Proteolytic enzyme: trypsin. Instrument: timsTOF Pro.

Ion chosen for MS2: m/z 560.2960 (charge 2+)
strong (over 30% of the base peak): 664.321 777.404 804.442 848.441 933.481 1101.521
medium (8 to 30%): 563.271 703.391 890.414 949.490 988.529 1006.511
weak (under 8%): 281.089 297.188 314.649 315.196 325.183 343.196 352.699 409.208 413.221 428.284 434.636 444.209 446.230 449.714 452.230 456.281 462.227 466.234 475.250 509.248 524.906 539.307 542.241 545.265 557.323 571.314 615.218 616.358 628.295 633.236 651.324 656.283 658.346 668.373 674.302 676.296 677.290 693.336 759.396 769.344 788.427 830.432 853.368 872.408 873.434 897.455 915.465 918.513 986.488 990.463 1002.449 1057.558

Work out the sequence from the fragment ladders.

The uncharged mass of the precursor at m/z 560.2960 (2+) is 1118.577 Da.

y series, read from the C-terminus, starting from water plus a proton (19.018):
y? 462.227: +443.209 = a gap, left open
y? 563.271: +101.044 = T
y? 664.321: +101.050 = T
y? 777.404: +113.083 = L/I
y? 848.441: +71.037 = A
y? 949.490: +101.049 = T
y? 1006.511: +57.021 = G
MH+ - last y ion: 113.07 = L/I

Reading from the N-terminal end, the b series starts at a proton (1.007):
b? 343.196: +342.189 = a gap that may be R + W (this step gives no order)
b? 456.281: +113.085 = L/I
b? 557.323: +101.042 = T

So far the sequence reads LGTALTT[gap 443.209], with masses in place of the unread parts. Each L may be isoleucine.

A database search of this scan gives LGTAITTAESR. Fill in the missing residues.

AESR accounts for the 443.209 gap (calc. 443.213).
The peptide's calculated mass is 1118.593 Da.

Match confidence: confident
Peak identities: 462.227 is y(4) | 563.271 is y(5) | 664.321 is y(6) | 777.404 is y(7) | 848.441 is y(8) | 949.490 is y(9) | 475.250 is y(9)++ | 1006.511 is y(10) | 343.196 is b(4) | 456.281 is b(5) | 557.323 is b(6) | 545.265 is y(5)-H2O | 759.396 is y(7)-H2O | 830.432 is y(8)-H2O | 325.183 is b(4)-H2O | 539.307 is b(6)-H2O | 428.284 is a(5)